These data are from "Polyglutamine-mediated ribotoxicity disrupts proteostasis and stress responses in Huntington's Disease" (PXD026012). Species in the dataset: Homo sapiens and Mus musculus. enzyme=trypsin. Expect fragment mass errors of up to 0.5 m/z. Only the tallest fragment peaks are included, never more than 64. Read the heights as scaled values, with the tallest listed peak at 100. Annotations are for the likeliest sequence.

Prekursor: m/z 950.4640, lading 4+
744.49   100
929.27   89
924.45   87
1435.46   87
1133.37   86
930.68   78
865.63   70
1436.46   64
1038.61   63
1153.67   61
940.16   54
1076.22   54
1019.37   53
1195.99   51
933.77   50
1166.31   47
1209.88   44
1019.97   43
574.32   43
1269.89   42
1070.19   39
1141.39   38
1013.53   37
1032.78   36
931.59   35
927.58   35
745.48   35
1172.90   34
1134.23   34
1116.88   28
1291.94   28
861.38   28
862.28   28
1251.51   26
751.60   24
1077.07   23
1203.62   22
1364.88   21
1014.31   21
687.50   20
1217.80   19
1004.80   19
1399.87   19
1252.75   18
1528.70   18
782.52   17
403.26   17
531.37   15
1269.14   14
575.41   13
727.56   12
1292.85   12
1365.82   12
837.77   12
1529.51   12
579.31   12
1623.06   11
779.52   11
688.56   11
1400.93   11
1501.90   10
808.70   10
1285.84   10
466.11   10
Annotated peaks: 403.26 y3; 466.11 y7²⁺; 574.32 y4; 575.41 y4 13C; 687.50 y5; 688.56 y5 13C; 744.49 y6; 745.48 y6 13C; 861.38 b15²⁺ or b23³⁺; 930.68 y7; 931.59 y7 13C; 933.77 b25³⁺; 1019.37 b27³⁺; 1141.39 b20²⁺; 1217.80 y10; 1285.84 b11; 1291.94 b23²⁺; 1399.87 b25²⁺; 1435.46 b26²⁺; 1528.70 b27²⁺
Assignment: NLSQILSDREEIAHNMQSTLDDATDAWGIK[Carbamyl]VER
P(correct): 40%
Also possible: anything else [60%]
Measured neutral mass: 3797.827 Da